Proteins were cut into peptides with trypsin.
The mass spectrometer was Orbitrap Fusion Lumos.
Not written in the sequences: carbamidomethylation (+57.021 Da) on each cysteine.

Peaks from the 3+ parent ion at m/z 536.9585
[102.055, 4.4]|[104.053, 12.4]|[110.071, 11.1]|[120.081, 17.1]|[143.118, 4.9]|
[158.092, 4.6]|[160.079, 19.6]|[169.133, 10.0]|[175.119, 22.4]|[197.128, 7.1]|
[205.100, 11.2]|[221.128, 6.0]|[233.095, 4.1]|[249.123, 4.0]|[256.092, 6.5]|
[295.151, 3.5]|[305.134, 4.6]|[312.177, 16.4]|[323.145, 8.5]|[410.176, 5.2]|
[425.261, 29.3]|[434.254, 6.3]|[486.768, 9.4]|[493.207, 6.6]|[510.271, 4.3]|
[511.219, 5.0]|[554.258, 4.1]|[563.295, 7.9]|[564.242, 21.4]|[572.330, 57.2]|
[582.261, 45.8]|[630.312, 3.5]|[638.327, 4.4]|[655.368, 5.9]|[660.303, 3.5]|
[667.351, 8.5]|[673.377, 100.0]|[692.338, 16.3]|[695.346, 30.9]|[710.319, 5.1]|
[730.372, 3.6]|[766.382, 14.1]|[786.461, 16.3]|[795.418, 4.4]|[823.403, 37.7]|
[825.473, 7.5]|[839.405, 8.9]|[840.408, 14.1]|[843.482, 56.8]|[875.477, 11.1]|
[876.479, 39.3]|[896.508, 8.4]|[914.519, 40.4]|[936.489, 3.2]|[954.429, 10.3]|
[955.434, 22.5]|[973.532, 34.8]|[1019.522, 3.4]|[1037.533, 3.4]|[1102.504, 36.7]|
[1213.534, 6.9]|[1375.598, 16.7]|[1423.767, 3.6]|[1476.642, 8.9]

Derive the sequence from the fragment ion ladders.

The 3+ precursor ion, m/z 536.9585, has neutral mass 1607.854 Da.

y ladder (C-terminus first), start = water + proton (19.018):
y1 175.119: +156.101 = R
y2 312.177: +137.058 = H
y3 425.261: +113.084 = L/I
y4 572.330: +147.069 = F
y5 673.377: +101.047 = T
y6 786.461: +113.084 = L/I
y7 843.482: +57.021 = G
y8 914.519: +71.037 = A
y ion 1423.767: +509.248 = a stretch that the mass alone does not identify
Mass difference, last y ion to MH+: 185.09 = a gap (could be A + N, or G + Q, in either order)

The b ladder begins at 1.007 (a proton) and is read from the N-terminus:
b ion 323.145: +322.138 = a stretch that the mass alone does not identify
b ion 410.176: +87.031 = S
b ion 511.219: +101.043 = T
b ion 582.261: +71.042 = A
b ion 695.346: +113.085 = L/I
b ion 766.382: +71.036 = A
b ion 823.403: +57.021 = G
b ion 936.489: +113.086 = L/I
b ion 1037.533: +101.044 = T

From b 323.145, y 1423.767 and the neutral mass: 137.04 = H

Combined: [185.09 Da]HSTALAGLTFLHR. These steps give only the mass of each gap. Leu and Ile weigh the same, so both are written L.

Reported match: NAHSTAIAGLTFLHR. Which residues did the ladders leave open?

Gap 185.09 -> NA (185.080)
Its calculated mass is 1607.853 Da, and the precursor gives 1607.854.

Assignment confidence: 99%
Marked peaks:
mz,ion
175.119,y1
312.177,y2
425.261,y3
572.330,y4
673.377,y5
786.461,y6
843.482,y7
914.519,y8
1423.767,y13
323.145,b3
410.176,b4
511.219,b5
582.261,b6
695.346,b7
766.382,b8
823.403,b9
936.489,b10
1037.533,b11
655.368,y5-H2O
825.473,y7-H2O
896.508,y8-H2O
305.134,b3-H2O
1019.522,b11-H2O
510.271,b11-H2O++
158.092,a2
295.151,a3
667.351,a7
221.128,int. TF-CO
249.123,int. TF
110.071,Imm-H
120.081,Imm-F